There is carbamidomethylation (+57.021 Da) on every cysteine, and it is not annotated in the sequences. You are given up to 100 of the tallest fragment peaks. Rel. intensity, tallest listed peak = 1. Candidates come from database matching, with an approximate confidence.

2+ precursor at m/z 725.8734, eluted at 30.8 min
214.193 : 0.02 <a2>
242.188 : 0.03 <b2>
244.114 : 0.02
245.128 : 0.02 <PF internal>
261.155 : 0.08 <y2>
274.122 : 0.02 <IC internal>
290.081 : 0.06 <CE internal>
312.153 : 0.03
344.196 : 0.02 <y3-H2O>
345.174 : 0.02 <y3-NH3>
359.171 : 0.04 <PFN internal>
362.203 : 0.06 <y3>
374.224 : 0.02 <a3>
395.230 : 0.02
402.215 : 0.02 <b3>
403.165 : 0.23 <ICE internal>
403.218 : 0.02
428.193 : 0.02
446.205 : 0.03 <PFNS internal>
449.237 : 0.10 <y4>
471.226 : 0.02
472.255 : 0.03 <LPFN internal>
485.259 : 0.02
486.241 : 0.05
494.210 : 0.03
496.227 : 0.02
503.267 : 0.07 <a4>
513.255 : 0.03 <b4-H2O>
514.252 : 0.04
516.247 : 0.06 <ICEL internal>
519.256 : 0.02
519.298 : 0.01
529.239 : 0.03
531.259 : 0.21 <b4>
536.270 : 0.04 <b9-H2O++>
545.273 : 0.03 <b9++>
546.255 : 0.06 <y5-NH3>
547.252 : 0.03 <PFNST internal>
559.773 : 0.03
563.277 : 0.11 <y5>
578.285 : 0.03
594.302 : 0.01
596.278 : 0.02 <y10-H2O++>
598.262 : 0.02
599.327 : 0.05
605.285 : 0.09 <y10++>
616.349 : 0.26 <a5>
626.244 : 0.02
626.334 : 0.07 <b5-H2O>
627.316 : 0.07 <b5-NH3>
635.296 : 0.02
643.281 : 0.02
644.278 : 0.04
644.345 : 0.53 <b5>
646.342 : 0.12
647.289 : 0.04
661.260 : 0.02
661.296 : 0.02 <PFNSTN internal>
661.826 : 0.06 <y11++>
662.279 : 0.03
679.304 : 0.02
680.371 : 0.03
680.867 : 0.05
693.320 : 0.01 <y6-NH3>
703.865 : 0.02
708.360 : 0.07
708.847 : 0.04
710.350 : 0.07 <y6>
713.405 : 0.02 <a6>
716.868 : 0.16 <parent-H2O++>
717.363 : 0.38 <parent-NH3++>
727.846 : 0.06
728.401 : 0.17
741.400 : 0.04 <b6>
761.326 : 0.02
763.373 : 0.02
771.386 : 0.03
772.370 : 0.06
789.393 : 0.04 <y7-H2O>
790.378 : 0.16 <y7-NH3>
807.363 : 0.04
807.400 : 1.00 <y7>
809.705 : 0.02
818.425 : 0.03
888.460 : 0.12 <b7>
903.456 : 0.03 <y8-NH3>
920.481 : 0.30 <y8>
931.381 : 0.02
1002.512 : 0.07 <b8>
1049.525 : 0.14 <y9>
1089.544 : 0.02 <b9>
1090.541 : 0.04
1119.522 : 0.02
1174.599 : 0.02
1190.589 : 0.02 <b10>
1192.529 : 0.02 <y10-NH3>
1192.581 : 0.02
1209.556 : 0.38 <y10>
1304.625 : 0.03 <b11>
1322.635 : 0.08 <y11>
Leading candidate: KICELPFNSTNK (weak, 50%) or KICEIPFNSTNK (weak, 50%)
I/L variants: identical fragment masses.
Precursor neutral mass: 1449.732 Da

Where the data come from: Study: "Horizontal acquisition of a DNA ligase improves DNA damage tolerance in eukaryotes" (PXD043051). The sample was taken from Adineta vaga. Proteins were subjected to digestion with trypsin. The instrument was timsTOF Pro.